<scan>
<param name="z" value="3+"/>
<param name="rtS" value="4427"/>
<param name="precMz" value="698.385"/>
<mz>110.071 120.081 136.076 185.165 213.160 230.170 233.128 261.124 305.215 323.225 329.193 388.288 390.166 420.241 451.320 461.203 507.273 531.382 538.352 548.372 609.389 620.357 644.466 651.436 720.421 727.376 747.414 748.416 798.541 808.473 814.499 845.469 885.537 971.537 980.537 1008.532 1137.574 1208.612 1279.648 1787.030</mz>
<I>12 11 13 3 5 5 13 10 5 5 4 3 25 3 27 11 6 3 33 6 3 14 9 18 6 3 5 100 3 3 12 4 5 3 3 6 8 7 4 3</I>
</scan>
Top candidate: [TMTpro]-DSLQPYEAAYLSK[TMTpro] - firm
Elemental formula: C83[13C]14H151N17[15N]4O29
Calculated mass: 2092.1338 Da
Share of listed intensity explained: 79%
Backbone bonds with an ion: 12 of 12
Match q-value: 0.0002
Source protein: Conserved oligomeric Golgi complex subunit 5 (Cog5, A0A8I6G993)
Species: Rattus norvegicus
Order not fixed by the main ion series: none
Peak identities: 748.416 is b4, 538.352 is y2, 451.320 is y1, 390.166 is PYE internal, 651.436 is y3, 620.357 is b3, 136.076 is Y immonium, 233.128 is PY-CO internal, 814.499 is y4, 461.203 is PYEA internal, 261.124 is PY internal, 1137.574 is b7, 1208.612 is b8, 720.421 is a4, 1008.532 is b6, 507.273 is b2, 885.537 is y5, 305.215 is intact tag, 845.469 is b5, 1279.648 is b9, 420.241 is b1, 980.537 is a6

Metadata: Biological source: Rattus norvegicus. Sample conditions: material: hippocampus; time: young adult (8 weeks old at start); tmt mix: ethanol gavage and water gavage rats; fraction: 24. Protease used: trypsin. Mass spectrometer: Q Exactive HF.